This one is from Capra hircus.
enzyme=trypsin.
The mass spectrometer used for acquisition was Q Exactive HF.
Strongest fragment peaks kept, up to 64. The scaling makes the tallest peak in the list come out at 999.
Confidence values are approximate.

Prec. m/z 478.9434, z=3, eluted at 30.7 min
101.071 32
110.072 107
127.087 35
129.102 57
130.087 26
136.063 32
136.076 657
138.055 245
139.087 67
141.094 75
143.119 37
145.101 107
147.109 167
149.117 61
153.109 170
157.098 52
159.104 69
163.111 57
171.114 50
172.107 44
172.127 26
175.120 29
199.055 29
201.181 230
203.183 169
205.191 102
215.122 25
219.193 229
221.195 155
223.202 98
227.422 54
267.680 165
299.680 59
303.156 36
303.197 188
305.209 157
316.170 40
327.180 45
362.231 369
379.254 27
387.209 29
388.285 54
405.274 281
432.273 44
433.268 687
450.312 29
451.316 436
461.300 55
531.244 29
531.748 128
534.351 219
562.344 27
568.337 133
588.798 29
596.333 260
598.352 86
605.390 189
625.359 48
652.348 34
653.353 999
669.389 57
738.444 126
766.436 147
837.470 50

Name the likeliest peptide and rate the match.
{"(itraq8)-GAYGLAM(ox)K(itraq8)": "99%"}

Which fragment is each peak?
653.353 → b4+
433.268 → b2+
136.076 → Imm-Y
451.316 → y1+
362.231 → b1+
405.274 → a2+
596.333 → b3+
534.351 → y2-CH4SO+
605.390 → y3-CH4SO+
267.680 → y2-CH4SO++
305.209 → cleaved tag
766.436 → b5+
568.337 → a3+
738.444 → a5+
598.352 → y2+
299.680 → y2++
669.389 → y3+
171.114 → internal-GL
837.470 → b6+
625.359 → a4+